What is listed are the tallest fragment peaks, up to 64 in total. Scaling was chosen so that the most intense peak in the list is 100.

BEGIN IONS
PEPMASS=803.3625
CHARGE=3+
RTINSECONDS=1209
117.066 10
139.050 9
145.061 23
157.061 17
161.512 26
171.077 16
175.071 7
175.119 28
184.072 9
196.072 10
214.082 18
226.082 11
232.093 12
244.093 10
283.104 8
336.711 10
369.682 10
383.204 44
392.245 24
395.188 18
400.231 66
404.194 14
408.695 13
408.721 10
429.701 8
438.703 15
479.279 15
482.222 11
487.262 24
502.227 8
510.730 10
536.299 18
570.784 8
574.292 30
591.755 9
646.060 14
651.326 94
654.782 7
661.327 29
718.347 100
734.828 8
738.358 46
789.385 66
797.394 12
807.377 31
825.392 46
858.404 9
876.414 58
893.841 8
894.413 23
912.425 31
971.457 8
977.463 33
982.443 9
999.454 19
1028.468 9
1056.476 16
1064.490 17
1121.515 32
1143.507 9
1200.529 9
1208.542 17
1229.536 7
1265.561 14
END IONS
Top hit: [+304.2071]-SSGN[+0.9840]SSSSGSGSGSTSAGSSSPGAR - 99%
Theoretical neutral mass: 2407.0656 Da
Mass error: +0.0 ppm
Backbone bonds with an ion: 22 of 24
Species: Homo sapiens
Precursor neutral mass: 2407.066 Da
Stretches of unproven order: P22-A24
Interpreted peaks:
- 175.119: y1 +R
- 400.231: y4 +PGA
- 487.262: y5 +S
- 574.292: y6 +S
- 661.327: y7 +S
- 718.347: y8 +G
- 789.385: y9 +A
- 876.414: y10 +S
- 977.463: y11 +T
- 1064.490: y12 +S
- 1121.515: y13 +G
- 1208.542: y14 +S
- 1265.561: y15 +G
- 392.245: b1 +[+304.2071]-S
- 479.279: b2 +S
- 536.299: b3 +G
- 651.326: b4 +N[+0.9840]
- 738.358: b5 +S
- 825.392: b6 +S
- 912.425: b7 +S
- 999.454: b8 +S
- 1056.476: b9 +G
- 1143.507: b10 +S
- 1200.529: b11 +G
- 383.204: y4-NH3
- 858.404: y10-H2O
- 429.701: y10-H2O^2
- 807.377: b6-H2O
- 894.413: b7-H2O
- 797.394: a6
- 971.457: a8
- 117.066: internal SG-CO
- 145.061: internal SG
- 157.061: internal SS-H2O
- 175.071: internal SS
- 214.082: internal SSG-H2O
- 232.093: internal SSG

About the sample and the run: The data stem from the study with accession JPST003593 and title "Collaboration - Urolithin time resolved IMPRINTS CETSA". Organism: Homo sapiens. Digestion protease: trypsin. Fragmentation by HCD; spectra measured on Q Exactive.